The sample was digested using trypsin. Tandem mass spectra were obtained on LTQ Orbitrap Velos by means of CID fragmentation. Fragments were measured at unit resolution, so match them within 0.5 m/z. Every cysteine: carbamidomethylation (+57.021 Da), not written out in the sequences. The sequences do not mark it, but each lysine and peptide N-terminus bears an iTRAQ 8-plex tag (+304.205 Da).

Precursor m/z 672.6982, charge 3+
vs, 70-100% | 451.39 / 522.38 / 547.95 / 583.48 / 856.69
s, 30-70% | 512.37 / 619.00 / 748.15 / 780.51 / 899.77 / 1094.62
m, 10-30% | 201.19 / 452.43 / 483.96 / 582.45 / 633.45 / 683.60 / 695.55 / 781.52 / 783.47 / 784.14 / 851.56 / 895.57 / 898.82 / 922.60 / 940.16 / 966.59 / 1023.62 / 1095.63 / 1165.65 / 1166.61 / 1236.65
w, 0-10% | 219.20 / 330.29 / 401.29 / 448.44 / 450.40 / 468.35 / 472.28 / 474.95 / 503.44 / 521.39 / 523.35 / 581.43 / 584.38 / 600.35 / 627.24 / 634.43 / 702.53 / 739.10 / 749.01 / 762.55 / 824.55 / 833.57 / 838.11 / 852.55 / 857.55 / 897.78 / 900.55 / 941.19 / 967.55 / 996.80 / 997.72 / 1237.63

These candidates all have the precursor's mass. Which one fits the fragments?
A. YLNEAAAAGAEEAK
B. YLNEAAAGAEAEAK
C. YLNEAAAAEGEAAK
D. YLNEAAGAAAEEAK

Candidate D, YLNEAAGAAAEEAK. Matches among the b and y ions: 12 for A, 12 for B, 9 for C and 15 for D.

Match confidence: 99%
Labelled peaks:
- y1, 451.39
- y1 iso1, 452.43
- b1, 468.35
- b6 2+, 483.96
- b7-H2O 2+, 503.44
- b7 2+, 512.37
- y2, 522.38
- y2 iso1, 523.35
- b8 2+, 547.95
- b2, 581.43
- b9 2+, 583.48
- b10 2+, 619.00
- y3-H2O, 633.45
- b11 2+, 683.60
- b3, 695.55
- b12-H2O 2+, 739.10
- b12 2+, 748.15
- y4-H2O, 762.55
- y4, 780.51
- y4 iso1, 781.52
- b13 2+, 783.47
- b4, 824.55
- y5-H2O, 833.57
- y5, 851.56
- y5 iso1, 852.55
- b5, 895.57
- y6, 922.60
- b6, 966.59
- b6 iso1, 967.55
- b7, 1023.62
- b8, 1094.62
- b8 iso1, 1095.63
- b9, 1165.65
- b9 iso1, 1166.61
- b10, 1236.65
- b10 iso1, 1237.63